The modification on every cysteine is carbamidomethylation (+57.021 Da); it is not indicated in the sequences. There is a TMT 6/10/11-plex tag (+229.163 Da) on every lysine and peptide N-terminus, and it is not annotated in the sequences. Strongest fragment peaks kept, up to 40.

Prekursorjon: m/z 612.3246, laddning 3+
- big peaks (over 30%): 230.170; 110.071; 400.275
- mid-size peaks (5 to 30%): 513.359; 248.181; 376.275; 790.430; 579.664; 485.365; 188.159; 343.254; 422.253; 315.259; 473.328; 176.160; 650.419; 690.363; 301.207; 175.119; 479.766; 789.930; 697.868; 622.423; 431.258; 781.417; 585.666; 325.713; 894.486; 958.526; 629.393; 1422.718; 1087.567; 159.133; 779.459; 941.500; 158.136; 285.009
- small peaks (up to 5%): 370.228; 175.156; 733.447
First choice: LGIHEDS(+79.97)QNRK [99%]
Mods: phosphorylation on S7; Mass error: +0.9 ppm; Source protein: Heat shock protein HSP 90-alpha (HSP90AA1, P07900); Residues: 447-457; Species: Homo sapiens; Neutral mass: 1833.952 Da; Residues whose order the peaks leave open: S7-R10
Peak labels: 230.170 -> cleaved tag; 110.071 -> imm H; 400.275 -> b2; 513.359 -> b3; 376.275 -> y1; 579.664 -> precursor-98^3+; 485.365 -> a3; 343.254 -> b1; 422.253 -> y5-98^2+; 315.259 -> a1; 650.419 -> b4; 479.766 -> y6-98^2+; 697.868 -> y10-98^2+; 622.423 -> a4; 325.713 -> b4^2+; 894.486 -> b6; 958.526 -> y6-98; 629.393 -> y3-17; 1087.567 -> y7-98; 779.459 -> b5

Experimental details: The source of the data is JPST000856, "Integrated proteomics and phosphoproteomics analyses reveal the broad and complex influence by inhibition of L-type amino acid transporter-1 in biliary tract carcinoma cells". Source organism: Homo sapiens. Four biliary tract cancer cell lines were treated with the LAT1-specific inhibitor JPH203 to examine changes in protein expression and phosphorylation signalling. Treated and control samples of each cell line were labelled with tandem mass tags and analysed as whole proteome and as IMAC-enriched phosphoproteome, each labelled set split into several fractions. Conditions of this sample: strain: KKU-213; material: biliary tract cancer cells; extract: IMAC phosphopeptide enrichment. Proteins were subjected to digestion with trypsin. The experiment used Q Exactive as its mass spectrometer.